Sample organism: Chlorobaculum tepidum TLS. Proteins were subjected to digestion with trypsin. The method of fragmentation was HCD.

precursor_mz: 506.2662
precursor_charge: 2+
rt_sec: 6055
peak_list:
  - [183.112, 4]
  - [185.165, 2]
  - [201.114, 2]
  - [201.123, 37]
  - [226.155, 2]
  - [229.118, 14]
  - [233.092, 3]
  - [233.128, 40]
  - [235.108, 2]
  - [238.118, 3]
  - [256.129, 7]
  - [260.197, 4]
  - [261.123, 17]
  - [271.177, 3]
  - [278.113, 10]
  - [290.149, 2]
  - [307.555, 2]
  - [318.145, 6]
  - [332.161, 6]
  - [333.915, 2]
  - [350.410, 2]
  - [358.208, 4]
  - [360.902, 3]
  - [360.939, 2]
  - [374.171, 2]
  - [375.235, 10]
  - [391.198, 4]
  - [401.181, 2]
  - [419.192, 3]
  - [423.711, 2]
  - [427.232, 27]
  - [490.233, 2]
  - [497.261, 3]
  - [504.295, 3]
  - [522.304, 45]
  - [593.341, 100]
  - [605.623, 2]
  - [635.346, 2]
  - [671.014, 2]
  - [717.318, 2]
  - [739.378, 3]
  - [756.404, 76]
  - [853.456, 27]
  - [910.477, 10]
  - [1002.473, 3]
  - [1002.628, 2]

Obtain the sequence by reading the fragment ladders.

The precursor's neutral mass is 1010.518 Da, given m/z 506.2662 and charge 2+.

y series, C-terminal end first, starting from the mass of water plus a proton (19.018):
y ion 375.235: +356.217 = unidentified residues
y ion 522.304: +147.069 = F
y ion 593.341: +71.037 = A
y ion 756.404: +163.063 = Y
y ion 853.456: +97.052 = P
y ion 910.477: +57.021 = G
End of the y ladder to MH+: 101.05 = T

Stepping through the b ions from the N-terminus, beginning from a proton (1.007):
b ion 256.129: +255.122 = unidentified residues
b ion 419.192: +163.063 = Y
b ion 490.233: +71.041 = A

Together the steps give TGPYAF<356.217>, with each open stretch written as its mass.

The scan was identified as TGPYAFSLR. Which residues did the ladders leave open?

SLR accounts for the 356.217 gap (calc. 356.217).
Peptide mass: 1010.519 Da (calculated).

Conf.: 99%
Peak identities: 183.11 = int SL-H2O | 201.12 = int SL | 233.13 = int PY-CO | 235.11 = int YA | 238.12 = b3-H2O | 256.13 = b3 | 261.12 = int PY | 271.18 = y2-NH3 | 318.15 = int GPY | 332.16 = int PYA | 358.21 = y3-NH3 | 375.24 = y3 | 391.20 = a4 | 401.18 = b4-H2O | 419.19 = b4 | 427.23 = y7²⁺ | 490.23 = b5 | 497.26 = parent-H2O²⁺ | 504.30 = y4-H2O | 522.30 = y4 | 593.34 = y5 | 739.38 = y6-NH3 | 756.40 = y6 | 853.46 = y7 | 910.48 = y8